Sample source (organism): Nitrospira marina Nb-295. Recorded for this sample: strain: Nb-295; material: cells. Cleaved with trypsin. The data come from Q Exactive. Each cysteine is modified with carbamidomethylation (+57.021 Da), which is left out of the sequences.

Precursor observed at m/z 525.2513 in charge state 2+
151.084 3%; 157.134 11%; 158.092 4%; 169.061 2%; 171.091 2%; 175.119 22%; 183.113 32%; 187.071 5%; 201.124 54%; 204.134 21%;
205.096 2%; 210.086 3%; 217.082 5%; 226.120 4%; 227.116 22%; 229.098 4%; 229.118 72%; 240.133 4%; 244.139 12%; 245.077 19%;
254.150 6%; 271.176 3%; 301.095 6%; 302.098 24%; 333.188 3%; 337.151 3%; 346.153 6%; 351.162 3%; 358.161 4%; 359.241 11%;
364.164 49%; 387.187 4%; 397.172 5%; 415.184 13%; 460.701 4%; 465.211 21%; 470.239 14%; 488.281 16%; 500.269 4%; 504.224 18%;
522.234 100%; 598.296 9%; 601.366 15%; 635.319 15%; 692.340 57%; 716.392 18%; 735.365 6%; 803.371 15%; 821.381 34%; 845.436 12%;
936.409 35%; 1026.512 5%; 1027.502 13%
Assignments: 169.061 internal EG-H2O; 187.071 internal EG; 201.124 a2; 204.134 y2; 217.082 internal DE-CO; 229.118 b2; 245.077 internal DE; 302.098 internal DEG; 346.153 y3-H2O; 358.161 b3; 364.164 y3; 387.187 a4; 397.172 b4-H2O; 415.184 b4; 465.211 y4; 504.224 y5-H2O; 522.234 y5; 635.319 y6; 692.340 y7; 803.371 y8-H2O; 821.381 y8; 936.409 y9
Suggested sequence: LDEGIGTCGK
Assignment confidence: 0.99
Formula: C42H72N12O17S
Calculated mass: 1048.4859 Da
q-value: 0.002
Protein: Peptidase U62 (tldD, B3U4U3)
Observed mass: 1048.488 Da
Order not fixed by the main ion series: G9-K10